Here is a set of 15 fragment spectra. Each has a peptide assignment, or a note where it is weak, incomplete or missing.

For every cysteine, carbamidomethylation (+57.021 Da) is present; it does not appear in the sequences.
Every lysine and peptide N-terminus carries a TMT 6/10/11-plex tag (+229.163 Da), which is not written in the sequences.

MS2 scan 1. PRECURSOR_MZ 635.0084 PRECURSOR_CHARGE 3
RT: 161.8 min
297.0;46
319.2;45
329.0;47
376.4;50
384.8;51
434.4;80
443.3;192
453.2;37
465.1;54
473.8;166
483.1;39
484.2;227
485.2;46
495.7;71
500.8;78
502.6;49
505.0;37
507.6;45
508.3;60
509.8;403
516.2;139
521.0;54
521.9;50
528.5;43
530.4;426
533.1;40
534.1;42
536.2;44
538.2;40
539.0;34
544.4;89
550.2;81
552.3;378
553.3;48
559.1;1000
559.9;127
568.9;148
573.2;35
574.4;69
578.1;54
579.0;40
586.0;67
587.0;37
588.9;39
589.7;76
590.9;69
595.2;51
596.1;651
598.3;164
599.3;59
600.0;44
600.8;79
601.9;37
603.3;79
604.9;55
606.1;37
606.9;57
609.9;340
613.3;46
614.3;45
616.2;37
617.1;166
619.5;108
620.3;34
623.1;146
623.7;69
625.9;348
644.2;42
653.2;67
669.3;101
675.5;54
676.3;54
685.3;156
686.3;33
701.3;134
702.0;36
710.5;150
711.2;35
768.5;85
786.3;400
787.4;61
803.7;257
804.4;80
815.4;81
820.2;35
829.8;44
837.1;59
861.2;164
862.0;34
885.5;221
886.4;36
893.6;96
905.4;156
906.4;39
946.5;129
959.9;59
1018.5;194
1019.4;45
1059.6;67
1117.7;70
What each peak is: {"559.1": "b9++", "509.8": "b8++", "786.3": "y7+", "609.9": "b10++", "484.2": "y4+", "885.5": "y8+", "1018.5": "b8+", "443.3": "y8++", "598.3": "y5+", "685.3": "y6+", "905.4": "b7+", "710.5": "b12++", "701.3": "b12-H2O++", "893.6": "b15++", "768.5": "y7-H2O+", "550.2": "b9-H2O++", "815.4": "b14++", "434.4": "y8-H2O++", "787.4": "y7+ isotope", "599.3": "y5+ isotope", "676.3": "b4+", "485.2": "y4+ isotope", "1019.4": "b8+ isotope", "906.4": "b7+ isotope", "886.4": "y8+ isotope", "686.3": "y6+ isotope"}
Putative IDs:
* AM[Oxidation]VEN[Deamidated]GGLVTSNPLRV - 0.95
Neutral mass: 1902.003 Da
Stretches of unproven order: A1-E4, N5-G7, P13-L14

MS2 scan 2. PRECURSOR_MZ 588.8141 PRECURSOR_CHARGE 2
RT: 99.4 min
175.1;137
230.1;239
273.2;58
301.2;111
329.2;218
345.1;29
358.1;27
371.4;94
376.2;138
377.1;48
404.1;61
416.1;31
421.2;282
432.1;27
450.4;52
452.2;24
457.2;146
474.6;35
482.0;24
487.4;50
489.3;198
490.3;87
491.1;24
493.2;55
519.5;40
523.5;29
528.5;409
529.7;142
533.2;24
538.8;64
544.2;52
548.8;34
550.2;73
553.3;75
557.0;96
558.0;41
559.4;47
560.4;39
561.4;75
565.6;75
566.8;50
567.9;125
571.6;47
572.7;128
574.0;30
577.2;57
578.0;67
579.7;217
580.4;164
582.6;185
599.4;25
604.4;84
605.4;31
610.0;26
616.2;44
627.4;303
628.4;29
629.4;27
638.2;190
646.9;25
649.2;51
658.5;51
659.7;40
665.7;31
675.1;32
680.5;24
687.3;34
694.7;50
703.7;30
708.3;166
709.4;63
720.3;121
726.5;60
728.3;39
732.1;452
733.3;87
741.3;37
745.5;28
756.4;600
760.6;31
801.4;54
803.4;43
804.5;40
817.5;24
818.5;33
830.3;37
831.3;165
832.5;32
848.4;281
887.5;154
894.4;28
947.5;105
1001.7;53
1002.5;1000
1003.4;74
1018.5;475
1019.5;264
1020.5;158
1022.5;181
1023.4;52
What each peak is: {"1002.5": "b7+", "756.4": "b5+", "528.5": "b3+", "627.4": "b4+", "421.2": "y3+", "848.4": "y7+", "329.2": "b1+", "579.7": "p-H2O++", "831.3": "y7-NH3+", "887.5": "b6+", "457.2": "b2+", "175.1": "y1+", "720.3": "y6+", "301.2": "a1+", "1003.4": "b7+ isotope", "550.2": "y4+", "649.2": "y5+", "832.5": "y7-NH3+ isotope", "628.4": "b4+ isotope", "533.2": "y4-NH3+"}
Putative IDs:
* VQAVEMDR - 0.99
Neutral mass: 1175.614 Da
Termini: one end was not made by the enzyme
Stretches of unproven order: none

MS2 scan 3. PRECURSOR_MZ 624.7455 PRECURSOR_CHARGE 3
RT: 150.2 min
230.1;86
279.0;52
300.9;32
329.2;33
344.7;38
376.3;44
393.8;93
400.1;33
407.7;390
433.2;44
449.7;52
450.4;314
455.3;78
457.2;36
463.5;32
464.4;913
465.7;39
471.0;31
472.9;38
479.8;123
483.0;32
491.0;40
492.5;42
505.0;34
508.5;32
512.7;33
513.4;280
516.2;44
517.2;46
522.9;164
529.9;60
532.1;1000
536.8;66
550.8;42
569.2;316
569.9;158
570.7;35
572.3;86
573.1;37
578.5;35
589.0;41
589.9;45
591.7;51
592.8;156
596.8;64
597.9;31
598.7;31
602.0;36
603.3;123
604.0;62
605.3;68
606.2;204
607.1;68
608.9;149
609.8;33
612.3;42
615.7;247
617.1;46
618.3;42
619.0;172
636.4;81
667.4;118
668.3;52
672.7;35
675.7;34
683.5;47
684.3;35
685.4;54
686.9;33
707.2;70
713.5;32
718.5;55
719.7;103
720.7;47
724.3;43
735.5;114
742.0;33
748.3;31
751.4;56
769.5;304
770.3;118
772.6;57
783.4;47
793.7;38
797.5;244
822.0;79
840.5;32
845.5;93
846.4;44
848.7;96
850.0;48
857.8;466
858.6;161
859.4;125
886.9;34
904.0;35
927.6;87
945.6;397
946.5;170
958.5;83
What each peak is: {"532.1": "b8+++", "464.4": "b4++", "945.6": "y6+", "407.7": "b3++", "569.2": "b6++", "797.5": "b8++ or b3-NH3+", "946.5": "y6+ isotope", "735.5": "y4+", "848.7": "y5+", "927.6": "b4+", "636.4": "y3+", "279.0": "y2+", "329.2": "b1+"}
Putative IDs:
* VKQLPLVKPY - 0.99
Neutral mass: 1871.215 Da
Termini: one end was not made by the enzyme
Stretches of unproven order: K2-Q3, P9-Y10

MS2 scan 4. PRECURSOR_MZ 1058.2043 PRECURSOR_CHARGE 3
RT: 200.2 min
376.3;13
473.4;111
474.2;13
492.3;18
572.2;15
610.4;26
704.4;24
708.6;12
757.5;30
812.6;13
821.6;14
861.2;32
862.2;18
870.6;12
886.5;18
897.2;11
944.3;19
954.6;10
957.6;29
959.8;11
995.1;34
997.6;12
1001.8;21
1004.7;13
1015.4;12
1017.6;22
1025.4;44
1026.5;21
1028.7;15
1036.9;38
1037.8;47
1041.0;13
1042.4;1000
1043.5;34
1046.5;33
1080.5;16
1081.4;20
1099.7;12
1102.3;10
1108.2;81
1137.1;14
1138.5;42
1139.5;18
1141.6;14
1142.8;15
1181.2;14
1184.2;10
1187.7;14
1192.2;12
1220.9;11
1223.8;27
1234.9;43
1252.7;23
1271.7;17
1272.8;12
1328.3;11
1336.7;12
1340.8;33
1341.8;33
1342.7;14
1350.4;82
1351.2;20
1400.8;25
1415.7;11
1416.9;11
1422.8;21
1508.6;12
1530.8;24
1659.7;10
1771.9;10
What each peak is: {"473.4": "y2+", "1350.4": "b21++", "1108.2": "b17++", "1025.4": "b7+", "1234.9": "y19++", "1340.8": "y21++", "957.6": "y6+", "610.4": "y3+", "1400.8": "y10+", "1530.8": "b11+", "704.4": "b4+", "1252.7": "b9+", "1017.6": "y15++", "1026.5": "b7+ isotope", "474.2": "y2+ isotope", "1771.9": "b13+"}
Putative IDs:
* VYPDTGYINYDQLEENASLFHPK selected as M+1 - 0.99
Neutral mass: 3171.591 Da (M+1 peak)
Stretches of unproven order: V1-Y2, P3-D4, T5-Y7, Y10-D11, Q12-L13, E14-A17, S18-F20, P22-K23

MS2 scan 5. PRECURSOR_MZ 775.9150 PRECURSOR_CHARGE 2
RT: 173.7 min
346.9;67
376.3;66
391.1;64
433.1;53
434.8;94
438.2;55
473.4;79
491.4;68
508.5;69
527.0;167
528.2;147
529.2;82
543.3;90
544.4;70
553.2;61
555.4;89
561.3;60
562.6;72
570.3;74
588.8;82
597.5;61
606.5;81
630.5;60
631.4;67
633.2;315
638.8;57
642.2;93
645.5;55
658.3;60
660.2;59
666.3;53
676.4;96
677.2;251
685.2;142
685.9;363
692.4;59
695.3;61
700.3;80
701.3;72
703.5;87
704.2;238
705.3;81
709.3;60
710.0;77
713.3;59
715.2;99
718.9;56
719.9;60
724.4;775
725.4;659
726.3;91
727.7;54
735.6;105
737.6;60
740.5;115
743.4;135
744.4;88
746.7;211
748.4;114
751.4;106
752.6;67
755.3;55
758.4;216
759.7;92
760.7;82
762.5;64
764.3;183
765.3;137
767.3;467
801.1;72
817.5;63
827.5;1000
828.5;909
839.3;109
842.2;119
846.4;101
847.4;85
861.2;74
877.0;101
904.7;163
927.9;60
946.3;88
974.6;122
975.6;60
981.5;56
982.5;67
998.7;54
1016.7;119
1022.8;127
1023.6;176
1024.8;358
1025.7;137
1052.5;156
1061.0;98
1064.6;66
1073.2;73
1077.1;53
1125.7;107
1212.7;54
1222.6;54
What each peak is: no assignments
Putative IDs: no confident match
Neutral mass: 1549.815 Da

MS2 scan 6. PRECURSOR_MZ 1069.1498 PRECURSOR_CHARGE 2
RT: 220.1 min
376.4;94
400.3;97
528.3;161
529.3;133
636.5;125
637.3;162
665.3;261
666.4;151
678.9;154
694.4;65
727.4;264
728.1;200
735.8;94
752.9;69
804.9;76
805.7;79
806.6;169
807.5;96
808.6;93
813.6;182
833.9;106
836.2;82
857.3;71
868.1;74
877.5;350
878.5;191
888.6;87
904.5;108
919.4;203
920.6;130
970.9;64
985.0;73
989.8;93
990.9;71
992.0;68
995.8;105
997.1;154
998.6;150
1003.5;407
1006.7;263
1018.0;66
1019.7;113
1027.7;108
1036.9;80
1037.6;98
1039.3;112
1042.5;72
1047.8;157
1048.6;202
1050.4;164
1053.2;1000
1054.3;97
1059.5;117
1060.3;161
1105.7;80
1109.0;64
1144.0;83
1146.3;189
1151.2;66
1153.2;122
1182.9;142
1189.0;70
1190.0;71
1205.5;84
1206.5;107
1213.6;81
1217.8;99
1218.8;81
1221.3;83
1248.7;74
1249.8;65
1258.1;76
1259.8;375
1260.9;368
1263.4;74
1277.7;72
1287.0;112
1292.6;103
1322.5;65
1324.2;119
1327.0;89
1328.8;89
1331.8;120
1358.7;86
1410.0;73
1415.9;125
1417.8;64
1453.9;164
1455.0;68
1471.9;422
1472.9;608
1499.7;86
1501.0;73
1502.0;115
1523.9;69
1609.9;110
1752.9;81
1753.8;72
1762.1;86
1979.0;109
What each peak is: {"1472.9": "a13+", "1471.9": "y12+", "1259.8": "y10+", "1260.9": "y10+ isotope", "877.5": "b6+", "665.3": "b4+", "878.5": "b6+ isotope", "806.6": "y5+", "1453.9": "y12-H2O+", "637.3": "a4+", "528.3": "b3+", "636.5": "y3+", "1217.8": "b10+", "400.3": "b2+", "807.5": "y5+ isotope", "376.4": "y1+", "1218.8": "b10+ isotope", "804.9": "y13++", "1501.0": "b13+", "1455.0": "y12-H2O+ isotope", "694.4": "b12++"}
Putative IDs:
* AVQHPDGLAVLGIFLK selected as M+1 - 0.98
Neutral mass: 2136.285 Da (M+1 peak)
Stretches of unproven order: A1-V2, P5-D6, G7-V10, F14-L15

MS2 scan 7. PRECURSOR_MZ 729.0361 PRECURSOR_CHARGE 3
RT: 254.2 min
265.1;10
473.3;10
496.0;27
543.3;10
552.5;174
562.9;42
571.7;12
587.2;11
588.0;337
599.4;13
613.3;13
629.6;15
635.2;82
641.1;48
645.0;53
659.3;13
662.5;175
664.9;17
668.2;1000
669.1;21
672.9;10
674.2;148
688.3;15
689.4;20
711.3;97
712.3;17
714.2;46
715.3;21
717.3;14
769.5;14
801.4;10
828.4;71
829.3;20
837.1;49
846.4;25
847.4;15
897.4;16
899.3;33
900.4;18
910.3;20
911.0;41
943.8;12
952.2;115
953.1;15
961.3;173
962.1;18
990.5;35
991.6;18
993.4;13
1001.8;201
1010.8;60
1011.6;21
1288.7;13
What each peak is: {"588.0": "b10++", "1001.8": "b18-H2O++", "552.5": "b9++", "961.3": "b17++", "952.2": "b17-H2O++", "1010.8": "b18++", "645.0": "b11++", "837.1": "b15++", "990.5": "b8+", "910.3": "b16++", "991.6": "b8+ isotope"}
Putative IDs:
* AGFALDEGLANPTDAFTVF - 0.90
Neutral mass: 2184.086 Da
Termini: one end was not made by the enzyme
Stretches of unproven order: A1-G8, P12-A15

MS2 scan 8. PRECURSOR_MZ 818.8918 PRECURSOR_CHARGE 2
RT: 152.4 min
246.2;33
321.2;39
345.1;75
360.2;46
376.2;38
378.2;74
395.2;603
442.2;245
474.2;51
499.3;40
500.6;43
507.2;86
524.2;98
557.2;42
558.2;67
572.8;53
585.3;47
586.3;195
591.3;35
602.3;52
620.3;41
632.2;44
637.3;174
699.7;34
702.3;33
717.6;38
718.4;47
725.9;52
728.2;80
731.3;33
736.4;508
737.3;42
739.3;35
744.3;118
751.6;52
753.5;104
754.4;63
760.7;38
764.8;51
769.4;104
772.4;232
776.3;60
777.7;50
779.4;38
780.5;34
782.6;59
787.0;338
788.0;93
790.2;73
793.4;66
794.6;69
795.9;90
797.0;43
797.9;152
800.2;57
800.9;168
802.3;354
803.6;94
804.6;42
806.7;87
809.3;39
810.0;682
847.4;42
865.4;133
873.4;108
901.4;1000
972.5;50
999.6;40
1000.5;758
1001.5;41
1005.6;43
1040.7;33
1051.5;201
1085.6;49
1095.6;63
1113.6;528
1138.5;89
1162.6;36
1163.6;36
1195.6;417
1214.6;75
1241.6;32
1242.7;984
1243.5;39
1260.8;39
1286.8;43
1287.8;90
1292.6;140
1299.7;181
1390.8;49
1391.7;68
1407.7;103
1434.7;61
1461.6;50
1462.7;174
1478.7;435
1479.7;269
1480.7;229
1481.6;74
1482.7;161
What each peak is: {"901.4": "b6+", "1242.7": "b9+", "1000.5": "b7+", "810.0": "p-H2O++", "395.2": "y3+", "1113.6": "b8+", "736.4": "y6+", "1195.6": "y10+", "442.2": "b2+", "772.4": "b5+", "1051.5": "y8+", "586.3": "b4+", "1299.7": "b10+", "637.3": "y5+", "1462.7": "b11+", "1292.6": "y11+", "865.4": "y7+", "744.3": "a5+", "873.4": "a6+", "524.2": "y4+", "1138.5": "y9+", "507.2": "y4-NH3+", "1214.6": "a9+", "345.1": "b1+", "378.2": "y3-NH3+", "558.2": "a4+", "1095.6": "b8-H2O+", "1434.7": "a11+", "972.5": "a7+", "1085.6": "a8+", "718.4": "y6-H2O+", "737.3": "y6+ isotope", "847.4": "y7-H2O+", "1001.5": "b7+ isotope", "620.3": "y5-NH3+", "499.3": "b3+", "321.2": "y2-NH3+", "1243.5": "b9+ isotope"}
Putative IDs:
* DD[Dehydrated]GSWEVIEGYR - 0.90
Neutral mass: 1635.769 Da
Stretches of unproven order: none

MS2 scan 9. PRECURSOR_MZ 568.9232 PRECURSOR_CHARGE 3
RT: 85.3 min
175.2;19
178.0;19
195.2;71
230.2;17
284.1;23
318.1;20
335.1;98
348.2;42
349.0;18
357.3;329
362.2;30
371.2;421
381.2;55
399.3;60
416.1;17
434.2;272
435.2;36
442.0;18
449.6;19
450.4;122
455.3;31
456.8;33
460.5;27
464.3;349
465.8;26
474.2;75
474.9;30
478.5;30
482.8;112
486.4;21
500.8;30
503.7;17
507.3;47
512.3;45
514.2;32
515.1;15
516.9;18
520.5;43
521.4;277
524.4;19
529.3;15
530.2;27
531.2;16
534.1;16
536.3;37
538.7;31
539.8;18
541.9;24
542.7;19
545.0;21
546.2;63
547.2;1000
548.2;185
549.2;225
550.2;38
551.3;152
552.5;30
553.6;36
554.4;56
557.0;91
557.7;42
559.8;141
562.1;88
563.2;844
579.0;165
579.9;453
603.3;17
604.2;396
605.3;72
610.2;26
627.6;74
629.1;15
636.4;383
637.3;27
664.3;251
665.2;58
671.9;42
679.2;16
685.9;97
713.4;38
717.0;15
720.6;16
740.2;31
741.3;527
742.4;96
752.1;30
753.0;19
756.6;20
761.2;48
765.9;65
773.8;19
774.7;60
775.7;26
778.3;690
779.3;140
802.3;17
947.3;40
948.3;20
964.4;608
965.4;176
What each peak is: {"547.2": "b3+", "563.2": "p-H2O+++", "778.3": "y6+", "964.4": "y7+", "741.3": "b5+", "579.9": "y9++", "371.2": "b5++", "604.2": "b4+", "636.4": "b9++", "464.3": "b6++", "521.4": "b7++", "434.2": "y3+", "664.3": "y5+", "549.2": "y4+", "548.2": "b3+ isotope", "965.4": "y7+ isotope", "579.0": "b8++", "551.3": "y8++", "779.3": "y6+ isotope", "482.8": "y7++", "335.1": "y2+", "685.9": "b10++", "742.4": "b5+ isotope", "605.3": "b4+ isotope", "765.9": "b11++", "665.2": "y5+ isotope", "550.2": "y4+ isotope", "435.2": "y3+ isotope"}
Putative IDs:
* TTDGHWNDDVCR - 0.99
Neutral mass: 1703.748 Da
Termini: one end was not made by the enzyme
Stretches of unproven order: T1-D3

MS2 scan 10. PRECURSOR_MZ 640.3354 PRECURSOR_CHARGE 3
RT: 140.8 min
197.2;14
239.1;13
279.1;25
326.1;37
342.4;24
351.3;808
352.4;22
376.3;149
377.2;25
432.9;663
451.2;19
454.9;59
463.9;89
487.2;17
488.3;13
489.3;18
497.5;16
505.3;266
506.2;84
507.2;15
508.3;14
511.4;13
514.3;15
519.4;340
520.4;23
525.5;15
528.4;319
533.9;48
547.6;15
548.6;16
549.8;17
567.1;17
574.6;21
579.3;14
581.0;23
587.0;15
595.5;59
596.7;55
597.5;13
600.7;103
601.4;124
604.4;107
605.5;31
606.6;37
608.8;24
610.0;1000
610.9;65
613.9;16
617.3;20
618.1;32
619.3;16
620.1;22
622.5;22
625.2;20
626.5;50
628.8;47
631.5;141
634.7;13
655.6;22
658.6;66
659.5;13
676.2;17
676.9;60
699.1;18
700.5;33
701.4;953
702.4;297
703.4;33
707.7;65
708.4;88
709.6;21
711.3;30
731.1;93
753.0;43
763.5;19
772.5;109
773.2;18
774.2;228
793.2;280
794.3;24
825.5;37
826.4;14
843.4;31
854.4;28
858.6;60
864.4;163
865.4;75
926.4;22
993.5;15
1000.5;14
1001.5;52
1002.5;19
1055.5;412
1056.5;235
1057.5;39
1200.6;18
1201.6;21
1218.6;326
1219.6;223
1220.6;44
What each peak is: {"610.0": "b9++", "701.4": "y4+", "351.3": "y4++", "432.9": "y5++", "1055.5": "b8+", "519.4": "b8-H2O++", "1218.6": "b9+", "528.4": "b8++", "702.4": "y4+ isotope", "505.3": "y2+", "1056.5": "b8+ isotope", "1219.6": "b9+ isotope", "864.4": "y5+", "376.3": "y1+", "772.5": "b12++", "604.4": "y3+", "600.7": "b9-H2O++", "463.9": "b7++", "506.2": "y2+ isotope", "865.4": "y5+ isotope", "825.5": "b6+", "326.1": "b2-H2O+", "605.5": "y3+ isotope", "711.3": "b5+", "377.2": "y1+ isotope", "926.4": "b7+", "993.5": "y6+", "826.4": "b6+ isotope"}
Putative IDs:
* GGYGFNTEYPVEK - 0.99
Neutral mass: 1917.984 Da
Termini: one end was not made by the enzyme
Stretches of unproven order: G1-F5

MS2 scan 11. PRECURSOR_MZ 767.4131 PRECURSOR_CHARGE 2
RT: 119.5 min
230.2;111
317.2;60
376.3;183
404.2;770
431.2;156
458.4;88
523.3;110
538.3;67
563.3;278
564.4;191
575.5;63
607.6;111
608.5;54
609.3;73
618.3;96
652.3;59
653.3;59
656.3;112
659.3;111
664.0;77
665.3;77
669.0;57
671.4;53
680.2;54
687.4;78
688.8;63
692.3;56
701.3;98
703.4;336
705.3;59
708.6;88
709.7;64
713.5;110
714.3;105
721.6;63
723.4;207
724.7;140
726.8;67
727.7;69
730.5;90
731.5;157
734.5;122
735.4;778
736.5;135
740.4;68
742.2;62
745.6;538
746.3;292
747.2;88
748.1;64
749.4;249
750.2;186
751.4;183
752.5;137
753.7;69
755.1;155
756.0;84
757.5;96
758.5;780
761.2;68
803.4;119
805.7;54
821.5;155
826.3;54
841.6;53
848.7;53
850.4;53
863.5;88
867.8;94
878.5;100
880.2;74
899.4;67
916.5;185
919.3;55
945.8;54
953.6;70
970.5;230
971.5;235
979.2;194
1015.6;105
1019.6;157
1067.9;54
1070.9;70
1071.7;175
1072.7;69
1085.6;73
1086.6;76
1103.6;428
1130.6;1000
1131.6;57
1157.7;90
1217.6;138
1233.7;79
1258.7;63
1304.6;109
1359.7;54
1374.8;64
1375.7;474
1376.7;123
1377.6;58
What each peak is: {"1130.6": "b8+", "758.5": "p-H2O++", "404.2": "y4+", "1103.6": "y10+", "916.5": "b6+", "731.5": "y7+", "431.2": "b2+", "1217.6": "y11+", "803.4": "b5+", "656.3": "b4+", "1015.6": "b7+", "878.5": "y8+", "618.3": "y6+", "1086.6": "y10-NH3+", "609.3": "y11++", "1085.6": "y10-H2O+", "1258.7": "b10+", "317.2": "b1+", "1131.6": "b8+ isotope", "1359.7": "b11+"}
Putative IDs:
* SNPQFIVDGATR - 0.99
Neutral mass: 1532.812 Da
Termini: one end was not made by the enzyme
Stretches of unproven order: P3-Q4, G9-A10

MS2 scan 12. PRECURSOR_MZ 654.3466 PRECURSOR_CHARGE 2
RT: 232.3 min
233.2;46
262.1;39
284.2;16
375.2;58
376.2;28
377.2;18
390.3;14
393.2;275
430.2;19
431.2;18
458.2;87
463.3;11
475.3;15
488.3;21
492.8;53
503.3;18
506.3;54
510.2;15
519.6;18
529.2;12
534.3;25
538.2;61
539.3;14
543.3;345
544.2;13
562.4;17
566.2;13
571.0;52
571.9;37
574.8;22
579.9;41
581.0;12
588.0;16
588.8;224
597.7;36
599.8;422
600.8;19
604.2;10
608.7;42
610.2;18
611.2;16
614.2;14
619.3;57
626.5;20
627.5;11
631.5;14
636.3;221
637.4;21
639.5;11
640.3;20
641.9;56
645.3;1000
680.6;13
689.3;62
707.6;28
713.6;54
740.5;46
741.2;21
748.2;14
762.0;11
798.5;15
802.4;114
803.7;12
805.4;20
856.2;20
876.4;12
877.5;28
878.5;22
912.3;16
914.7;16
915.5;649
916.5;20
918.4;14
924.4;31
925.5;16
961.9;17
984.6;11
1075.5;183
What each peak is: {"645.3": "p-H2O++", "915.5": "b6+", "393.2": "y3+", "1075.5": "b7+", "802.4": "b5+", "689.3": "b4+", "375.2": "y3-H2O+", "619.3": "y5+", "506.3": "y4+", "233.2": "y2+", "488.3": "y4-H2O+", "916.5": "b6+ isotope"}
Putative IDs:
* CLGELICTL - 0.99
Neutral mass: 1306.679 Da
Termini: one end was not made by the enzyme
Stretches of unproven order: C1-E4, T8-L9

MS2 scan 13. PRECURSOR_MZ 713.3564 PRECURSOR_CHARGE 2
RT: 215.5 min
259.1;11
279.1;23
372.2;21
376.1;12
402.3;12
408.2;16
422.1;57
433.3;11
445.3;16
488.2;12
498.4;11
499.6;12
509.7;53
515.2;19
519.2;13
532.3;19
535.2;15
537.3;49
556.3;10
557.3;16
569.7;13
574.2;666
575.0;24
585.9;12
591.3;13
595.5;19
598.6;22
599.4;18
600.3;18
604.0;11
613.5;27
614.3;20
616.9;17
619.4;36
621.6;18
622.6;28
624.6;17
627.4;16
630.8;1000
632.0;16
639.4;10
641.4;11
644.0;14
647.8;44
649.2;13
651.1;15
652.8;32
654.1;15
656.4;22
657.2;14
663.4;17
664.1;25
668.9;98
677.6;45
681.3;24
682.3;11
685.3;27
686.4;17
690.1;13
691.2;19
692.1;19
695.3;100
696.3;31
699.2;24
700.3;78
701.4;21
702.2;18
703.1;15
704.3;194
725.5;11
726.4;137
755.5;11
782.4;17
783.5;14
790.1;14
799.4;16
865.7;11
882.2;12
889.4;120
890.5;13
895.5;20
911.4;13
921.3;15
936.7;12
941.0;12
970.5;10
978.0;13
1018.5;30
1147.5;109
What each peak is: {"704.3": "p-H2O++", "726.4": "b5+", "889.4": "b6+", "1147.5": "b8+", "700.3": "y5+", "537.3": "y4+", "1018.5": "b7+", "279.1": "y2+", "701.4": "y5+ isotope", "890.5": "b6+ isotope"}
Putative IDs:
* GDPQVYEELF - 0.99
Neutral mass: 1424.698 Da
Termini: one end was not made by the enzyme
Stretches of unproven order: G1-V5, L9-F10

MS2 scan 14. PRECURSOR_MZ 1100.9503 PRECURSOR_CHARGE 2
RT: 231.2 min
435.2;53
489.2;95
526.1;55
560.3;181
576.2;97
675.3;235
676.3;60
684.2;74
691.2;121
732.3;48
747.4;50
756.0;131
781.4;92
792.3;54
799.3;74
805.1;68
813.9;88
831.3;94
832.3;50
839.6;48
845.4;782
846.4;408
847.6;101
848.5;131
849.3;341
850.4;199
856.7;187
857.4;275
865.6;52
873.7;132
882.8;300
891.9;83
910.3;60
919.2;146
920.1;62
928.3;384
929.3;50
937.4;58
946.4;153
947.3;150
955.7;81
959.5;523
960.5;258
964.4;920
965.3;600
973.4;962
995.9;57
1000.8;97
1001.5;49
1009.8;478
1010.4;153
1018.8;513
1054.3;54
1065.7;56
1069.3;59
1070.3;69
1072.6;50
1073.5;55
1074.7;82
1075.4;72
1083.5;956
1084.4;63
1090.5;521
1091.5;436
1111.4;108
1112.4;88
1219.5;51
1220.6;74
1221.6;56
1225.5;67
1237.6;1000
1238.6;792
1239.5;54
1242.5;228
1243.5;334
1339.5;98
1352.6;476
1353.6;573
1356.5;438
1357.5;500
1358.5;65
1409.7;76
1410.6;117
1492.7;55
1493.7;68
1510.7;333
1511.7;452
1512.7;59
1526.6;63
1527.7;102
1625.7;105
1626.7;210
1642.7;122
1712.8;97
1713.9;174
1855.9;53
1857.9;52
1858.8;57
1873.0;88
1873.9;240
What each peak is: {"1237.6": "b9+", "964.4": "y8+", "1238.6": "b9+ isotope", "845.4": "b6+", "965.3": "y8+ isotope", "959.5": "b7+", "1090.5": "b8+", "1352.6": "b10+", "1356.5": "y11+", "1091.5": "b8+ isotope", "846.4": "b6+ isotope", "849.3": "y7+", "1510.7": "b12+", "960.5": "b7+ isotope", "675.3": "b4+", "1242.5": "y10+", "850.4": "y7+ isotope", "560.3": "b3+", "946.4": "y8-H2O+", "691.2": "y5+", "1111.4": "y9+", "1625.7": "b13+", "1339.5": "y11-NH3+", "576.2": "y4+", "1712.8": "b14+", "489.2": "y3+", "831.3": "y7-H2O+", "1112.4": "y9+ isotope", "1409.7": "b11+", "1220.6": "b9-NH3+", "1493.7": "b12-NH3+", "1526.6": "y13+", "676.3": "b4+ isotope", "1858.8": "y16+ isotope", "1221.6": "b9-NH3+ isotope", "1073.5": "b8-NH3+", "1492.7": "b12-H2O+", "792.3": "y6+", "1857.9": "y16+", "1219.5": "b9-H2O+", "1072.6": "b8-H2O+", "732.3": "b5+"}
Putative IDs:
* NSEDGLNMFDGTDSCYF - 0.99
Neutral mass: 2199.886 Da
Termini: one end was not made by the enzyme
Stretches of unproven order: S2-E3, C15-F17

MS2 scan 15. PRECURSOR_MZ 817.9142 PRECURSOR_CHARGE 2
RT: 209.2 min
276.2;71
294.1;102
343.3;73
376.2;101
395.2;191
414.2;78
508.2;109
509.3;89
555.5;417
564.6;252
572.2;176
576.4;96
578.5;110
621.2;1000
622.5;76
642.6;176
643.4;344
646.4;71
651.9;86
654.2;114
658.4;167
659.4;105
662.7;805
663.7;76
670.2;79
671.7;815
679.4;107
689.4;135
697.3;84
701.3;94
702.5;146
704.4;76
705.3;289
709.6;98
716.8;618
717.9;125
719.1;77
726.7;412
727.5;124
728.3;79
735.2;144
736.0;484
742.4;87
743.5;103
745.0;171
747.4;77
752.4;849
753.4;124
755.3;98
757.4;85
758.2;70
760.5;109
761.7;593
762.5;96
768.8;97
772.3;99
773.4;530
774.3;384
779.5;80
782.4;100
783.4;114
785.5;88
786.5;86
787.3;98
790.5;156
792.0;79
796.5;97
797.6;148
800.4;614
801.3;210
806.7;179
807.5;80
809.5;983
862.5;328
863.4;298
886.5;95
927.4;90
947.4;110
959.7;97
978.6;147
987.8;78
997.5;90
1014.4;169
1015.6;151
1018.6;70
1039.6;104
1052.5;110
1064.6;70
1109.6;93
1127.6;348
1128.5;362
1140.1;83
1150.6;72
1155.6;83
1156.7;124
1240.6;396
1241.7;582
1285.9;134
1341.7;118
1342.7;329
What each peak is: {"621.2": "y5+", "773.4": "b5+", "1240.6": "b10+", "1127.6": "b9+", "862.5": "y8+", "395.2": "y3+", "1014.4": "b8+", "658.4": "b4+", "1341.7": "b11+", "508.2": "y4+", "294.1": "y2+", "755.3": "b5-H2O+", "1109.6": "b9-H2O+", "997.5": "b8-NH3+", "927.4": "b7+", "747.4": "y7-H2O+", "276.2": "y2-H2O+"}
Putative IDs:
* GQNEDPGSLLTQF - 0.99
Neutral mass: 1633.814 Da
Termini: one end was not made by the enzyme
Stretches of unproven order: G1-E4, P6-G7, Q12-F13

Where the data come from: The biological source of the sample is Rattus norvegicus. Experimental condition: strain: Han Wistar (RjHan:WI); time: 12 weeks on diet; diet: CDAA and CSAA animals mixed in one TMT plex. Proteins were proteolysed with trypsin. The measurements used Orbitrap Fusion Lumos as the mass spectrometer and CID for fragmentation. Fragment tolerance: 0.5 m/z.